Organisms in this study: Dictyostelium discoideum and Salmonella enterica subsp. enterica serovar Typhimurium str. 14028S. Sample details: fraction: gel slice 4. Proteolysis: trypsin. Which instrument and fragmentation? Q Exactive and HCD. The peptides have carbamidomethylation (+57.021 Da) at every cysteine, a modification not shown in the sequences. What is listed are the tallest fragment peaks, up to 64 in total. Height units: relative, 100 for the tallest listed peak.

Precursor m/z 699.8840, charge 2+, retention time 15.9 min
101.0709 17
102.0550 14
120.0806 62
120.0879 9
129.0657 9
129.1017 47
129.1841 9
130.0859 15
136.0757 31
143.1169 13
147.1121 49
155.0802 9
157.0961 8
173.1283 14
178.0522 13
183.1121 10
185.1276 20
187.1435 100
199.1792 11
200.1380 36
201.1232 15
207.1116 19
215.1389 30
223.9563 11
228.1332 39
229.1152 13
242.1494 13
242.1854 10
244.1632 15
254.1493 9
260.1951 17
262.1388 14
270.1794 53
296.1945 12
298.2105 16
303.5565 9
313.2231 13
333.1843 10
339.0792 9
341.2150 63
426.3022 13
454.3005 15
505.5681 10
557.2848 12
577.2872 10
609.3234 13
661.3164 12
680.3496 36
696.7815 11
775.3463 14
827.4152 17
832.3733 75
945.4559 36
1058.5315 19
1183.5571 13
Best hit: GVIALLGNGNDDLK, probability 99%
Modified residues: none
Calculated mass: 1397.7514 Da
Matched intensity: 40%
Bonds covered: 9 of 13
Observed mass: 1397.753 Da
Assignments:
129.1017,a2+
130.0859,y1-NH3+
147.1121,y1+
157.0961,b2+
242.1854,a3+
260.1951,y2+
270.1794,b3+
298.2105,internal IAL
313.2231,a4+
341.2150,b4+
426.3022,a5+
454.3005,b5+
661.3164,y6+
775.3463,y7+
832.3733,y8+
945.4559,y9+
1058.5315,y10+